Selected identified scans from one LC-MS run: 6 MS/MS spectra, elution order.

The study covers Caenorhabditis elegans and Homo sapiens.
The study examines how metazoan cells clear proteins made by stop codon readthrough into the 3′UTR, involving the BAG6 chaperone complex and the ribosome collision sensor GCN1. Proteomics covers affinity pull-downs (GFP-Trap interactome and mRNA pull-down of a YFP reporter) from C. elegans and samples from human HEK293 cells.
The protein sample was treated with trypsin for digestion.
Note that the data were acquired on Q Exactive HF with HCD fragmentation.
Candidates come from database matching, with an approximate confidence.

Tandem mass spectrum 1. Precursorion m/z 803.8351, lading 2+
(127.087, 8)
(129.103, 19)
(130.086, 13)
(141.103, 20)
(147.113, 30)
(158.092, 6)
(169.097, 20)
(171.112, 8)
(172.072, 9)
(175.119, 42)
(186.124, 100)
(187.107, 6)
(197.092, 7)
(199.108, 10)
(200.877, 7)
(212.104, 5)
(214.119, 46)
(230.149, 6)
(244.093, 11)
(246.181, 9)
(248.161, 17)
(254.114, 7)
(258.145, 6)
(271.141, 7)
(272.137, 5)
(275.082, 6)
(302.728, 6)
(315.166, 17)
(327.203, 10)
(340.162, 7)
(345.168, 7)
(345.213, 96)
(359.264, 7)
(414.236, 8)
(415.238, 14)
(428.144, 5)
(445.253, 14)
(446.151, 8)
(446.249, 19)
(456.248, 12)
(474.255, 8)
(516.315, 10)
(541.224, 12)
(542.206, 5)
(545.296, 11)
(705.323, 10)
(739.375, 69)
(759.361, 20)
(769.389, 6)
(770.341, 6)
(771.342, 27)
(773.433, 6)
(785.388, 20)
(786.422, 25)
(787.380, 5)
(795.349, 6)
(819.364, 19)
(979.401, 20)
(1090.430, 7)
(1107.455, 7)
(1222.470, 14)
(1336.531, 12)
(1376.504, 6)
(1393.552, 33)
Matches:
- NVGNDQC[Carbamidomethyl]NC[Carbamidomethyl]AEPTK (0.99)
Marked peaks:
(127.087, 8) "unassigned"
(129.103, 19) "y1-H2O"
(130.086, 13) "y1-NH3"
(141.103, 20) "unassigned"
(147.113, 30) "y1"
(158.092, 6) "unassigned"
(169.097, 20) "unassigned"
(171.112, 8) "internal PT-CO"
(172.072, 9) "internal GN"
(175.119, 42) "unassigned"
(186.124, 100) "a2"
(187.107, 6) "unassigned"
(197.092, 7) "b2-NH3"
(199.108, 10) "internal PT"
(200.877, 7) "unassigned"
(212.104, 5) "unassigned"
(214.119, 46) "b2"
(230.149, 6) "y2-H2O"
(244.093, 11) "internal DQ"
(246.181, 9) "unassigned"
(248.161, 17) "y2"
(254.114, 7) "b3-NH3"
(258.145, 6) "unassigned"
(271.141, 7) "b3"
(272.137, 5) "unassigned"
(275.082, 6) "internal C[Carbamidomethyl]N"
(302.728, 6) "unassigned"
(315.166, 17) "unassigned"
(327.203, 10) "y3-H2O"
(340.162, 7) "unassigned"
(345.168, 7) "unassigned"
(345.213, 96) "y3"
(359.264, 7) "unassigned"
(414.236, 8) "unassigned"
(415.238, 14) "unassigned"
(428.144, 5) "unassigned"
(445.253, 14) "unassigned"
(446.151, 8) "unassigned"
(446.249, 19) "unassigned"
(456.248, 12) "y4-H2O"
(474.255, 8) "y4"
(516.315, 10) "unassigned"
(541.224, 12) "unassigned"
(542.206, 5) "unassigned"
(545.296, 11) "y5"
(705.323, 10) "y6"
(739.375, 69) "unassigned"
(759.361, 20) "unassigned"
(769.389, 6) "unassigned"
(770.341, 6) "unassigned"
(771.342, 27) "unassigned"
(773.433, 6) "unassigned"
(785.388, 20) "unassigned"
(786.422, 25) "unassigned"
(787.380, 5) "unassigned"
(795.349, 6) "unassigned"
(819.364, 19) "y7"
(979.401, 20) "y8"
(1090.430, 7) "y9-NH3"
(1107.455, 7) "y9"
(1222.470, 14) "y10"
(1336.531, 12) "y11"
(1376.504, 6) "y12-NH3"
(1393.552, 33) "y12"

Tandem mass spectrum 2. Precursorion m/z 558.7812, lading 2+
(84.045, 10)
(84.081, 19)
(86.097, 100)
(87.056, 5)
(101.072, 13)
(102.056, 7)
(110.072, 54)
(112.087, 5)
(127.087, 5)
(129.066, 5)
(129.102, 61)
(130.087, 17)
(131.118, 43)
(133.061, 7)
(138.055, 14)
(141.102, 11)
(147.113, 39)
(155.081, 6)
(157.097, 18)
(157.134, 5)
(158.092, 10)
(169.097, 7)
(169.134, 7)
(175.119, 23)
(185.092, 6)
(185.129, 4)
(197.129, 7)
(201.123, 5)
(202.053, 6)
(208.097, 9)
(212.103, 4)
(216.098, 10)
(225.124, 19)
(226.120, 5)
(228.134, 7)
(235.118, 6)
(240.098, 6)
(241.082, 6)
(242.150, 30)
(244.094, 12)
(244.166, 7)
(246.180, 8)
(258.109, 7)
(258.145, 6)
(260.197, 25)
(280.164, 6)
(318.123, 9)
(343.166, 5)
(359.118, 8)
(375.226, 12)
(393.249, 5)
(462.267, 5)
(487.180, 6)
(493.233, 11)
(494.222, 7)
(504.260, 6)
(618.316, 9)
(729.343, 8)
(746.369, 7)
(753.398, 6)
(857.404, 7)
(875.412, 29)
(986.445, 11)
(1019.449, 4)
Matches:
- LQEQNEDLK (0.99)
Marked peaks:
(84.045, 10) "immonium E-H2O"
(84.081, 19) "immonium K-NH3"
(86.097, 100) "immonium L/I"
(87.056, 5) "immonium N"
(101.072, 13) "immonium Q"
(102.056, 7) "immonium E"
(110.072, 54) "unassigned"
(112.087, 5) "unassigned"
(127.087, 5) "unassigned"
(129.066, 5) "unassigned"
(129.102, 61) "y1-H2O"
(130.087, 17) "y1-NH3"
(131.118, 43) "unassigned"
(133.061, 7) "unassigned"
(138.055, 14) "unassigned"
(141.102, 11) "unassigned"
(147.113, 39) "y1"
(155.081, 6) "unassigned"
(157.097, 18) "unassigned"
(157.134, 5) "unassigned"
(158.092, 10) "unassigned"
(169.097, 7) "unassigned"
(169.134, 7) "unassigned"
(175.119, 23) "unassigned"
(185.092, 6) "unassigned"
(185.129, 4) "unassigned"
(197.129, 7) "unassigned"
(201.123, 5) "unassigned"
(202.053, 6) "unassigned"
(208.097, 9) "unassigned"
(212.103, 4) "unassigned"
(216.098, 10) "unassigned"
(225.124, 19) "b2-NH3"
(226.120, 5) "unassigned"
(228.134, 7) "unassigned"
(235.118, 6) "unassigned"
(240.098, 6) "unassigned"
(241.082, 6) "unassigned"
(242.150, 30) "b2"
(244.094, 12) "unassigned"
(244.166, 7) "unassigned"
(246.180, 8) "unassigned"
(258.109, 7) "unassigned"
(258.145, 6) "unassigned"
(260.197, 25) "y2"
(280.164, 6) "unassigned"
(318.123, 9) "unassigned"
(343.166, 5) "unassigned"
(359.118, 8) "internal NED"
(375.226, 12) "y3"
(393.249, 5) "unassigned"
(462.267, 5) "unassigned"
(487.180, 6) "internal QNED"
(493.233, 11) "y8-H2O 2+"
(494.222, 7) "unassigned"
(504.260, 6) "unassigned"
(618.316, 9) "y5"
(729.343, 8) "y6-NH3"
(746.369, 7) "y6"
(753.398, 6) "unassigned"
(857.404, 7) "y7-H2O"
(875.412, 29) "y7"
(986.445, 11) "y8-NH3"
(1019.449, 4) "unassigned"

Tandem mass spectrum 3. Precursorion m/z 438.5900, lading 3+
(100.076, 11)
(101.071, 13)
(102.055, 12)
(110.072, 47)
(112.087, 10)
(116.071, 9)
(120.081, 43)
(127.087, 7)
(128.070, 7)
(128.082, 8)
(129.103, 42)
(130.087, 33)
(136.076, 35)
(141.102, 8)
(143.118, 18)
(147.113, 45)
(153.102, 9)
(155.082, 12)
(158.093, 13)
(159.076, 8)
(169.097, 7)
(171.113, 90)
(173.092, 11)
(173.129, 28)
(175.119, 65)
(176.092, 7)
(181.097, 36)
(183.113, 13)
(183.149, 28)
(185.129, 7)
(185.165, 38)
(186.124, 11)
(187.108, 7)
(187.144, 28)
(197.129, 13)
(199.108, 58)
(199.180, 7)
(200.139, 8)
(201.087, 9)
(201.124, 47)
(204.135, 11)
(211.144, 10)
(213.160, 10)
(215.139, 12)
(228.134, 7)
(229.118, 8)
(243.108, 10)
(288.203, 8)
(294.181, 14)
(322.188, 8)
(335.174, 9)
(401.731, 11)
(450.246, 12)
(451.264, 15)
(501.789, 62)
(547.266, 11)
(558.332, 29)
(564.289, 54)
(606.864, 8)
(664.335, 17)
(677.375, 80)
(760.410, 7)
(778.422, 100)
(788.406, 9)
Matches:
- TPITVSAAELRR (0.99)
Marked peaks:
(100.076, 11) "unassigned"
(101.071, 13) "unassigned"
(102.055, 12) "immonium E"
(110.072, 47) "unassigned"
(112.087, 10) "immonium R-NH3"
(116.071, 9) "unassigned"
(120.081, 43) "unassigned"
(127.087, 7) "unassigned"
(128.070, 7) "unassigned"
(128.082, 8) "unassigned"
(129.103, 42) "unassigned"
(130.087, 33) "unassigned"
(136.076, 35) "unassigned"
(141.102, 8) "unassigned"
(143.118, 18) "unassigned"
(147.113, 45) "unassigned"
(153.102, 9) "unassigned"
(155.082, 12) "unassigned"
(158.093, 13) "y1-NH3"
(159.076, 8) "unassigned"
(169.097, 7) "unassigned"
(171.113, 90) "a2"
(173.092, 11) "unassigned"
(173.129, 28) "unassigned"
(175.119, 65) "y1"
(176.092, 7) "unassigned"
(181.097, 36) "b2-H2O"
(183.113, 13) "unassigned"
(183.149, 28) "unassigned"
(185.129, 7) "unassigned"
(185.165, 38) "unassigned"
(186.124, 11) "unassigned"
(187.108, 7) "unassigned"
(187.144, 28) "unassigned"
(197.129, 13) "unassigned"
(199.108, 58) "b2"
(199.180, 7) "unassigned"
(200.139, 8) "unassigned"
(201.087, 9) "unassigned"
(201.124, 47) "unassigned"
(204.135, 11) "unassigned"
(211.144, 10) "unassigned"
(213.160, 10) "unassigned"
(215.139, 12) "unassigned"
(228.134, 7) "unassigned"
(229.118, 8) "unassigned"
(243.108, 10) "unassigned"
(288.203, 8) "unassigned"
(294.181, 14) "b3-H2O"
(322.188, 8) "unassigned"
(335.174, 9) "unassigned"
(401.731, 11) "y7 2+"
(450.246, 12) "unassigned"
(451.264, 15) "y8 2+"
(501.789, 62) "y9 2+"
(547.266, 11) "unassigned"
(558.332, 29) "y10 2+"
(564.289, 54) "unassigned"
(606.864, 8) "y11 2+"
(664.335, 17) "unassigned"
(677.375, 80) "unassigned"
(760.410, 7) "unassigned"
(778.422, 100) "unassigned"
(788.406, 9) "unassigned"

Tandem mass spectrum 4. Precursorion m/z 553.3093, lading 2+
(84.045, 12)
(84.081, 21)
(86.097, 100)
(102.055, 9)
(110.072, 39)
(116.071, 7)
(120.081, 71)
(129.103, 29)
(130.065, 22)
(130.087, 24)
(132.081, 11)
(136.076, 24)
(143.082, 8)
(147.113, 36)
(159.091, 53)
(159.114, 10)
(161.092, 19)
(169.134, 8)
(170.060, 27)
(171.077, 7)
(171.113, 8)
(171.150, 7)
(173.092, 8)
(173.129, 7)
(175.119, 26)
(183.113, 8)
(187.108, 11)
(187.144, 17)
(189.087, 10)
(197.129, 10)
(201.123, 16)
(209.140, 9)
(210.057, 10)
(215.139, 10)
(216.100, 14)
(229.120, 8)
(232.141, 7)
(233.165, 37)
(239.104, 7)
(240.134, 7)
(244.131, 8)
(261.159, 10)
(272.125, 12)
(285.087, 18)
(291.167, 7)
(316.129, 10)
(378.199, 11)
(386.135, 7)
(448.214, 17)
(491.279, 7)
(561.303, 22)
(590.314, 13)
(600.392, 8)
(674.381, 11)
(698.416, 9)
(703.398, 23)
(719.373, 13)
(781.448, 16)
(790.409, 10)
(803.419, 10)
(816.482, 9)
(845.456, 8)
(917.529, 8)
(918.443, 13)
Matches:
- TSTILNSLEK (0.99)
Marked peaks:
(84.045, 12) "immonium E-H2O"
(84.081, 21) "immonium K-NH3"
(86.097, 100) "immonium L/I"
(102.055, 9) "immonium E"
(110.072, 39) "unassigned"
(116.071, 7) "unassigned"
(120.081, 71) "unassigned"
(129.103, 29) "y1-H2O"
(130.065, 22) "unassigned"
(130.087, 24) "y1-NH3"
(132.081, 11) "unassigned"
(136.076, 24) "unassigned"
(143.082, 8) "unassigned"
(147.113, 36) "y1"
(159.091, 53) "unassigned"
(159.114, 10) "unassigned"
(161.092, 19) "a2"
(169.134, 8) "unassigned"
(170.060, 27) "unassigned"
(171.077, 7) "b2-H2O"
(171.113, 8) "unassigned"
(171.150, 7) "unassigned"
(173.092, 8) "unassigned"
(173.129, 7) "unassigned"
(175.119, 26) "unassigned"
(183.113, 8) "unassigned"
(187.108, 11) "unassigned"
(187.144, 17) "unassigned"
(189.087, 10) "b2"
(197.129, 10) "unassigned"
(201.123, 16) "unassigned"
(209.140, 9) "unassigned"
(210.057, 10) "unassigned"
(215.139, 10) "unassigned"
(216.100, 14) "unassigned"
(229.120, 8) "unassigned"
(232.141, 7) "unassigned"
(233.165, 37) "unassigned"
(239.104, 7) "unassigned"
(240.134, 7) "unassigned"
(244.131, 8) "unassigned"
(261.159, 10) "unassigned"
(272.125, 12) "b3-H2O"
(285.087, 18) "unassigned"
(291.167, 7) "unassigned"
(316.129, 10) "unassigned"
(378.199, 11) "unassigned"
(386.135, 7) "unassigned"
(448.214, 17) "unassigned"
(491.279, 7) "unassigned"
(561.303, 22) "unassigned"
(590.314, 13) "y5"
(600.392, 8) "unassigned"
(674.381, 11) "unassigned"
(698.416, 9) "unassigned"
(703.398, 23) "y6"
(719.373, 13) "unassigned"
(781.448, 16) "unassigned"
(790.409, 10) "unassigned"
(803.419, 10) "unassigned"
(816.482, 9) "y7"
(845.456, 8) "unassigned"
(917.529, 8) "y8"
(918.443, 13) "unassigned"

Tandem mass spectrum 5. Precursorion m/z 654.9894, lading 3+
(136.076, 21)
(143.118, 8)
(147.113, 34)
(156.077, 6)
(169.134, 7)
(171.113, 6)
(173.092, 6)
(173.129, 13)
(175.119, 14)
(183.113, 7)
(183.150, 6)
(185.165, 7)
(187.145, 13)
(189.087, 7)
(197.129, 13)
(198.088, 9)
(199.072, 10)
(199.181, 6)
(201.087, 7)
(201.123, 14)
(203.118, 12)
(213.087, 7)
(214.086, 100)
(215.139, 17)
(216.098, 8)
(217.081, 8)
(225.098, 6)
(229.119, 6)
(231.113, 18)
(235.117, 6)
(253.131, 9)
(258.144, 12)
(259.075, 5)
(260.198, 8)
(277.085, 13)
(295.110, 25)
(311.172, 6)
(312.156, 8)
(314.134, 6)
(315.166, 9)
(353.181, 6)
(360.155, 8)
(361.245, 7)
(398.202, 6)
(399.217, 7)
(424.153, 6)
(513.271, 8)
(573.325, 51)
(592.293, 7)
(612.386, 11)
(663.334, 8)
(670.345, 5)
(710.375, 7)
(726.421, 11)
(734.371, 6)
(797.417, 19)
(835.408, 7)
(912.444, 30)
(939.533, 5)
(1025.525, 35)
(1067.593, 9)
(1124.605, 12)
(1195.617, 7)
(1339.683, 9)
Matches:
- FM[Oxidation]ESLGSAVIDSHPDTLK (0.99)
Marked peaks:
(136.076, 21) "unassigned"
(143.118, 8) "unassigned"
(147.113, 34) "y1"
(156.077, 6) "unassigned"
(169.134, 7) "unassigned"
(171.113, 6) "unassigned"
(173.092, 6) "unassigned"
(173.129, 13) "unassigned"
(175.119, 14) "unassigned"
(183.113, 7) "unassigned"
(183.150, 6) "unassigned"
(185.165, 7) "unassigned"
(187.145, 13) "unassigned"
(189.087, 7) "unassigned"
(197.129, 13) "unassigned"
(198.088, 9) "internal GSA-H2O"
(199.072, 10) "unassigned"
(199.181, 6) "unassigned"
(201.087, 7) "unassigned"
(201.123, 14) "unassigned"
(203.118, 12) "unassigned"
(213.087, 7) "unassigned"
(214.086, 100) "unassigned"
(215.139, 17) "unassigned"
(216.098, 8) "internal GSA"
(217.081, 8) "unassigned"
(225.098, 6) "unassigned"
(229.119, 6) "unassigned"
(231.113, 18) "b2-CH4SO"
(235.117, 6) "unassigned"
(253.131, 9) "unassigned"
(258.144, 12) "internal SLG"
(259.075, 5) "unassigned"
(260.198, 8) "y2"
(277.085, 13) "unassigned"
(295.110, 25) "b2"
(311.172, 6) "unassigned"
(312.156, 8) "unassigned"
(314.134, 6) "internal PDT"
(315.166, 9) "internal GSAV"
(353.181, 6) "unassigned"
(360.155, 8) "b3-CH4SO"
(361.245, 7) "y3"
(398.202, 6) "unassigned"
(399.217, 7) "y7 2+"
(424.153, 6) "b3"
(513.271, 8) "y9 2+"
(573.325, 51) "y5"
(592.293, 7) "unassigned"
(612.386, 11) "unassigned"
(663.334, 8) "unassigned"
(670.345, 5) "y13 2+"
(710.375, 7) "y6"
(726.421, 11) "unassigned"
(734.371, 6) "unassigned"
(797.417, 19) "y7"
(835.408, 7) "unassigned"
(912.444, 30) "y8"
(939.533, 5) "unassigned"
(1025.525, 35) "y9"
(1067.593, 9) "unassigned"
(1124.605, 12) "y10"
(1195.617, 7) "y11"
(1339.683, 9) "y13"

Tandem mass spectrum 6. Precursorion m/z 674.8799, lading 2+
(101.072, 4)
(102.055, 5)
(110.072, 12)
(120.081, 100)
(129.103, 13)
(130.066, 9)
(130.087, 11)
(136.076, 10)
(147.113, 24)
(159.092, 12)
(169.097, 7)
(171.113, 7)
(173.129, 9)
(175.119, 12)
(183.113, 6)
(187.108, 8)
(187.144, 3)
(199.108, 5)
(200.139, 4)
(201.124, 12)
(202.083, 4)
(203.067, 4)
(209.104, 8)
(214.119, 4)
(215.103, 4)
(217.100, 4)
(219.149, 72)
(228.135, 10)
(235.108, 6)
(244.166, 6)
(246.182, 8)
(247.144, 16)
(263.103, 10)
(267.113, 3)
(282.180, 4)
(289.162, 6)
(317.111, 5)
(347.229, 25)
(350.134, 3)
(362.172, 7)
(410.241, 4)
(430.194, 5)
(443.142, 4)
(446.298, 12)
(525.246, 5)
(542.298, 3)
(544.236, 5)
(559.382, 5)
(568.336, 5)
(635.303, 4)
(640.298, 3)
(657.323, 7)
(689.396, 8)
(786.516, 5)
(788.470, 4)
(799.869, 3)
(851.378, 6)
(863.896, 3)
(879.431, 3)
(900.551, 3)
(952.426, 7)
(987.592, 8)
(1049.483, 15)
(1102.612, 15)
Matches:
- VFDSNLNLVTVK (0.99)
Marked peaks:
(101.072, 4) "unassigned"
(102.055, 5) "unassigned"
(110.072, 12) "unassigned"
(120.081, 100) "immonium F"
(129.103, 13) "y1-H2O"
(130.066, 9) "unassigned"
(130.087, 11) "y1-NH3"
(136.076, 10) "unassigned"
(147.113, 24) "y1"
(159.092, 12) "unassigned"
(169.097, 7) "unassigned"
(171.113, 7) "unassigned"
(173.129, 9) "internal VT-CO"
(175.119, 12) "unassigned"
(183.113, 6) "internal VT-H2O"
(187.108, 8) "unassigned"
(187.144, 3) "unassigned"
(199.108, 5) "unassigned"
(200.139, 4) "internal NL-CO"
(201.124, 12) "internal VT"
(202.083, 4) "internal SN"
(203.067, 4) "internal DS"
(209.104, 8) "unassigned"
(214.119, 4) "unassigned"
(215.103, 4) "unassigned"
(217.100, 4) "unassigned"
(219.149, 72) "a2"
(228.135, 10) "internal NL"
(235.108, 6) "internal FD-CO"
(244.166, 6) "unassigned"
(246.182, 8) "y2"
(247.144, 16) "b2"
(263.103, 10) "internal FD"
(267.113, 3) "unassigned"
(282.180, 4) "unassigned"
(289.162, 6) "unassigned"
(317.111, 5) "internal DSN"
(347.229, 25) "y3"
(350.134, 3) "internal FDS"
(362.172, 7) "b3"
(410.241, 4) "unassigned"
(430.194, 5) "internal DSNL"
(443.142, 4) "unassigned"
(446.298, 12) "y4"
(525.246, 5) "unassigned"
(542.298, 3) "unassigned"
(544.236, 5) "unassigned"
(559.382, 5) "y5"
(568.336, 5) "unassigned"
(635.303, 4) "unassigned"
(640.298, 3) "unassigned"
(657.323, 7) "unassigned"
(689.396, 8) "unassigned"
(786.516, 5) "y7"
(788.470, 4) "unassigned"
(799.869, 3) "unassigned"
(851.378, 6) "unassigned"
(863.896, 3) "unassigned"
(879.431, 3) "unassigned"
(900.551, 3) "y8"
(952.426, 7) "unassigned"
(987.592, 8) "y9"
(1049.483, 15) "unassigned"
(1102.612, 15) "y10"